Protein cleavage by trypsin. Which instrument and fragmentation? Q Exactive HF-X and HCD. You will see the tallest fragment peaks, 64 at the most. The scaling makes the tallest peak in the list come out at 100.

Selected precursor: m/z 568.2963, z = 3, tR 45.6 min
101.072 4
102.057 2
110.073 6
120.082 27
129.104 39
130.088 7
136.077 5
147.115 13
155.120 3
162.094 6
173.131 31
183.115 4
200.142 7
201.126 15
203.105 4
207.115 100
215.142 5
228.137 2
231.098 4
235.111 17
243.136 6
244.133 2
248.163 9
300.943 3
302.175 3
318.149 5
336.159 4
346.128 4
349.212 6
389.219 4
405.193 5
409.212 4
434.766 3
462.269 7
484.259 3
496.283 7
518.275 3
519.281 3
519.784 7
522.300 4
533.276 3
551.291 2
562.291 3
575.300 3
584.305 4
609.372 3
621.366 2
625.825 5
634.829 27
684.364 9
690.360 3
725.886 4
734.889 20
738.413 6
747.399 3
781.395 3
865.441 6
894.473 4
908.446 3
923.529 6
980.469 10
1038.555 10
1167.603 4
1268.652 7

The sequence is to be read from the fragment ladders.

Neutral precursor mass: 1701.867 Da, from m/z 568.2963 at charge 3+.

Reading the y ions from the C-terminus, with water plus a proton (19.018) as the start:
y1 147.115: +128.097 = K
y2 248.163: +101.048 = T
y3 349.212: +101.049 = T
y4 496.283: +147.071 = F
y5 609.372: +113.089 = L/I
y6 738.413: +129.041 = E
y8 923.529: +185.116 = a gap (could be G + K, in either order)
y9 1038.555: +115.026 = a gap consistent with D
y10 1167.603: +129.048 = E
y11 1268.652: +101.049 = T
Step from the last y ion to MH+: 434.22 = a stretch of undetermined residues

From the N-terminus, the b series, with one proton (1.007) as its origin:
b2 235.111: +234.104 = a gap (could be A + Y, or F + S, or H + P, in either order)
b3 336.159: +101.048 = T

Across the two ladders, b 336.159 to the complement of y 1268.652: 99.07 = V

Partial sequence: (234.104 Da)TVTE(115.026 Da)(185.116 Da)ELFTTK. Each L may be isoleucine.

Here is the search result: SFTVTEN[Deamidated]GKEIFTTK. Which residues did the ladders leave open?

- SF: calculated 234.100, observed 234.104
- N[Deamidated]: calculated 115.027, observed 115.026
- GK: calculated 185.116, observed 185.116
The whole peptide comes to 1701.846 Da, against 1701.867 measured.

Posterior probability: 99%
Peak assignments:
207.115  a2
129.104  y1-H2O
173.131  int. TV-CO
120.082  Imm-F
634.829  y11²⁺
734.889  y13²⁺
235.111  b2
201.126  int. TV
147.115  y1
1038.555  y9
684.364  y12²⁺
248.163  y2
1268.652  y11
496.283  y4
130.088  y1-NH3
519.784  y9²⁺
462.269  y8²⁺
738.413  y6
349.212  y3
243.136  int. EI
923.529  y8
318.149  b3-H2O
625.825  y11-H2O²⁺
215.142  int. EI-CO
336.159  b3
203.105  int. TT
584.305  y10²⁺
231.098  int. TE
183.115  int. TV-H2O
346.128  int. TEN[Deamidated]
1167.603  y10
725.886  y13-H2O²⁺
609.372  y5
575.300  y10-H2O²⁺
562.291  precursor-H2O³⁺
302.175  int. TVT
102.057  Imm-E